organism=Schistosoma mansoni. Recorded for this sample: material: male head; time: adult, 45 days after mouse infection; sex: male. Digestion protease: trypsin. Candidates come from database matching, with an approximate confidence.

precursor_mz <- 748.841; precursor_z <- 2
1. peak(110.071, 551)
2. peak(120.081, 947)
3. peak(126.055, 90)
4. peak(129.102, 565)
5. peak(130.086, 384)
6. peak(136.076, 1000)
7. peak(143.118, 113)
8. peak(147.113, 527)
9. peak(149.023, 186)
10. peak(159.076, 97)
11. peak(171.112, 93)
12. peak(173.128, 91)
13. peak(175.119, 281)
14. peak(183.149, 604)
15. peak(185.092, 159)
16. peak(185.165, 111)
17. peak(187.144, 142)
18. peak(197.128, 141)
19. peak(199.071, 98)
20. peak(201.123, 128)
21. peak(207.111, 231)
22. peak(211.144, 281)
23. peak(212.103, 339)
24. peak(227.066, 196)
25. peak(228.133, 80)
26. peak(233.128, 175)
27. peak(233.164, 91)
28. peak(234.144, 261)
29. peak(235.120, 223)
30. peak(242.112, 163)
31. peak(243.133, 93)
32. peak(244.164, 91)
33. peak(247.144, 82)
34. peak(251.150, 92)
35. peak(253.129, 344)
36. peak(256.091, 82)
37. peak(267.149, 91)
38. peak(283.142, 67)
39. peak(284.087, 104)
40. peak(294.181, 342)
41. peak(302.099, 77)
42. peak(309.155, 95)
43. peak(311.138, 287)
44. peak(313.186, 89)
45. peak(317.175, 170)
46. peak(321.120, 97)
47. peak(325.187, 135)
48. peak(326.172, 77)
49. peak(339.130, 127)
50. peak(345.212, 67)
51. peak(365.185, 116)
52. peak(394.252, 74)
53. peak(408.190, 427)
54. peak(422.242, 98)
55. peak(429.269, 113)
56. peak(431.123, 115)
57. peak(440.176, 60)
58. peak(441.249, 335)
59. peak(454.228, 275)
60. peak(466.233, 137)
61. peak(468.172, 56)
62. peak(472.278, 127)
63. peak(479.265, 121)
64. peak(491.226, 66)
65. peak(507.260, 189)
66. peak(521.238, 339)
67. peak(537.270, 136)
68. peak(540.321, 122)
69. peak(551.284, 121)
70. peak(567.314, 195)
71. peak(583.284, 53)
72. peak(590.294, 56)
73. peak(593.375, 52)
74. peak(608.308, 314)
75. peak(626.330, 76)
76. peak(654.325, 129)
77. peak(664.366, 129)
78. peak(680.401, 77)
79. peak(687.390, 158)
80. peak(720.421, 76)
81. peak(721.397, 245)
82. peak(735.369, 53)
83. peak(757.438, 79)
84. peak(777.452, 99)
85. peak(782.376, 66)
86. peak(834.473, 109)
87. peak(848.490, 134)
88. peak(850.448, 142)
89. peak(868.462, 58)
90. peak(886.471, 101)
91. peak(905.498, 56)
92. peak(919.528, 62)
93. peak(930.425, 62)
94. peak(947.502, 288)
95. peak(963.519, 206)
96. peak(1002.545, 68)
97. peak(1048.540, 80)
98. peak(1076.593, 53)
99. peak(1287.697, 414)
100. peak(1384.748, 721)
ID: EDGM(ox)TPYFVFFK
Reliability: 99%
Formula: C72H97N13O20S | Calculated mass: 1495.6694 Da | Explained intensity: 33% | Precursor neutral mass: 1495.667 Da
Matched peaks: [(120.081, "imm. F"), (129.102, "y1-H2O"), (130.086, "y1-NH3"), (136.076, "imm. Y"), (147.113, "y1"), (227.066, "b2-H2O"), (284.087, "b3-H2O"), (294.181, "y2"), (302.099, "b3"), (408.190, "PYF internal"), (431.123, "b4-H2O"), (441.249, "y3"), (507.260, "PYFV internal"), (540.321, "y4"), (654.325, "PYFVF internal"), (687.390, "y5"), (850.448, "y6"), (947.502, "y7"), (1048.540, "y8")]
Likely co-fragmented peptide: LPPNIEIIAATMSK, charge 2, m/z 749.42; its peaks: b2 211.144, y2 234.144, y3 365.185, b4 422.242, y4 466.233, y5 537.270, y6 608.308, b6 664.366, b7 777.452, y8 834.473, y9 963.519, y12 1287.697, y13 1384.748